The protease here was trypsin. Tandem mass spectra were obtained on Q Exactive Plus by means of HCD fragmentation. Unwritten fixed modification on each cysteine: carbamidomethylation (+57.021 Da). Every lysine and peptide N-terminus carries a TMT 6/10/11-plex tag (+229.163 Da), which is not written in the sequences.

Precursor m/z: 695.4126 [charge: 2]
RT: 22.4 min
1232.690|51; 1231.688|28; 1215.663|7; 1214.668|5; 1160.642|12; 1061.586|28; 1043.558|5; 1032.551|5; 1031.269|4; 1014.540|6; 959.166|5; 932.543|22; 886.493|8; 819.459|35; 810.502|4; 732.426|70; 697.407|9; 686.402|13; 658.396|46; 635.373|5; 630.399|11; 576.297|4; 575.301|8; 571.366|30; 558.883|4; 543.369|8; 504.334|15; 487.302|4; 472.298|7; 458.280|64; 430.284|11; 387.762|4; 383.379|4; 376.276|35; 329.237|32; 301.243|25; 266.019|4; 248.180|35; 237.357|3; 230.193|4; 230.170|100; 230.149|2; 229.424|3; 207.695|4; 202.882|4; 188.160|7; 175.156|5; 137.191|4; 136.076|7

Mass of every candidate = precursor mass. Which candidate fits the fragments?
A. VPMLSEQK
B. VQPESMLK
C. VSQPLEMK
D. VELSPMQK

D (VELSPMQK). Compare the matched b and y ions: 6 for A, 4 for B, 4 for C and 13 for D.

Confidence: very high
Identified fragments: 230.17 [cleaved tag]; 301.24 [a(1)+]; 329.24 [b(1)+]; 376.28 [y(1)+]; 430.28 [a(2)+]; 458.28 [b(2)+]; 487.30 [y(2)-NH3+]; 504.33 [y(2)+]; 543.37 [a(3)+]; 571.37 [b(3)+]; 630.40 [a(4)+]; 635.37 [y(3)+]; 658.40 [b(4)+]; 686.40 [precursor-H2O++]; 732.43 [y(4)+]; 819.46 [y(5)+]; 886.49 [b(6)+]; 932.54 [y(6)+]; 1014.54 [b(7)+]; 1061.59 [y(7)+]